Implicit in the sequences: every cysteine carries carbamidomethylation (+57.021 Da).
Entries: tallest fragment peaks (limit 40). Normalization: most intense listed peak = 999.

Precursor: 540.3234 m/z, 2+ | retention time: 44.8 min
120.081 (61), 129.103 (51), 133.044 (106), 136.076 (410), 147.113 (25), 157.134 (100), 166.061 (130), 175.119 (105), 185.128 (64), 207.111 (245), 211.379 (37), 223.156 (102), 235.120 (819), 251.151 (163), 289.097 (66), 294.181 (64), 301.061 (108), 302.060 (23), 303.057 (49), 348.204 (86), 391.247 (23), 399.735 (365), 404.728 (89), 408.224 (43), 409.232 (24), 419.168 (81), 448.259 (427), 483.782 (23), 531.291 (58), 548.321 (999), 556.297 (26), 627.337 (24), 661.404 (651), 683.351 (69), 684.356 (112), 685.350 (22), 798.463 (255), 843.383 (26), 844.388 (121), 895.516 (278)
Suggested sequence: IAPHLPYLR [very high, 99%]
Monoisotopic mass: 1078.6287 Da | Mass error: +3.2 ppm | Matched intensity: 75% | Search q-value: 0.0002 | From protein: Response regulator (BruAb1_1644, Q57BM0) | Residues: 7-15 | Organism: Brucella abortus | Measured neutral mass: 1078.632 Da | Order taken from the database: P6-L8
Matched peaks: y_4 at 548.321 | int. PH at 235.120 | y_5 at 661.404 | y_7²⁺ at 448.259 | Imm-Y at 136.076 | y_6²⁺ at 399.735 | y_7 at 895.516 | y_6 at 798.463 | int. HL at 251.151 | y_1 at 175.119 | int. HL-CO at 223.156 | a_2 at 157.134 | int. PHL at 348.204 | b_2 at 185.128 | y_4-NH3 at 531.291 | y_8²⁺ at 483.782

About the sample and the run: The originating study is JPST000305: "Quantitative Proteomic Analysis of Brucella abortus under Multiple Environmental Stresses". The sample was obtained from Brucella abortus. The proteins underwent trypsin digestion. Instrument for these spectra: Q Exactive.